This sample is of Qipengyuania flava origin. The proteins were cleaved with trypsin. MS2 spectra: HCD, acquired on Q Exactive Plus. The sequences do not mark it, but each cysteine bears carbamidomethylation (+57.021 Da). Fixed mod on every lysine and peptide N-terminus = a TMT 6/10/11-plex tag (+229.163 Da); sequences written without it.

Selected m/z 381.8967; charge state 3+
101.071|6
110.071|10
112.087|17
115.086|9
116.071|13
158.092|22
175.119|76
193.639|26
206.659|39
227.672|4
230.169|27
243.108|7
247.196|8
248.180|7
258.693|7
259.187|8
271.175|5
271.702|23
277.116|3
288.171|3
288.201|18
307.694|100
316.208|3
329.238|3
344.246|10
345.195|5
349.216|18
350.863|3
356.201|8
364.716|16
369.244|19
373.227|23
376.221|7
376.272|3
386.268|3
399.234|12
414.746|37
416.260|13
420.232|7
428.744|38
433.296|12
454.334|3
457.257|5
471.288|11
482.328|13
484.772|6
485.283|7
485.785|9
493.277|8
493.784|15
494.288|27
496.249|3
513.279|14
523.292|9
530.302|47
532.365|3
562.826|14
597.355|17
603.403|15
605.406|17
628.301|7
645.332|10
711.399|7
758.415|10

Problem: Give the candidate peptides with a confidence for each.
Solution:
  RIDNQLR, 0.99

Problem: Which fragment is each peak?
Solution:
Imm-Q: 101.071
Imm-R-NH3: 112.087
y_1-NH3+: 158.092
y_1+: 175.119
b_1++: 193.639
intact tag: 230.169
int(NQ): 243.108
y_2-NH3+: 271.175
y_2+: 288.201
b_3++: 307.694
b_4-NH3++: 356.201
b_4++: 364.716
prec-NH3+++: 376.221
b_1+: 386.268
y_3-NH3+: 399.234
y_3+: 416.260
b_5-NH3++: 420.232
b_5++: 428.744
b_2-NH3+: 482.328
b_6++: 485.283
y_4-NH3+: 513.279
y_4+: 530.302
b_3-NH3+: 597.355
y_5-NH3+: 628.301
y_5+: 645.332
b_4-NH3+: 711.399
y_6+: 758.415

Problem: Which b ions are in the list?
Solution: b1, b3, b4, b5 and b6.

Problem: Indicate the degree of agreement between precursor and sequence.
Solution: The expected m/z is 381.8980, making the error -3.5 ppm.

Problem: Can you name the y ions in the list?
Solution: y1, y2, y3, y4, y5 and y6.

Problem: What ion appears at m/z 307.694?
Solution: mz=307.694; ion=b_3++; description=the first 3 residues (RID), charge 2+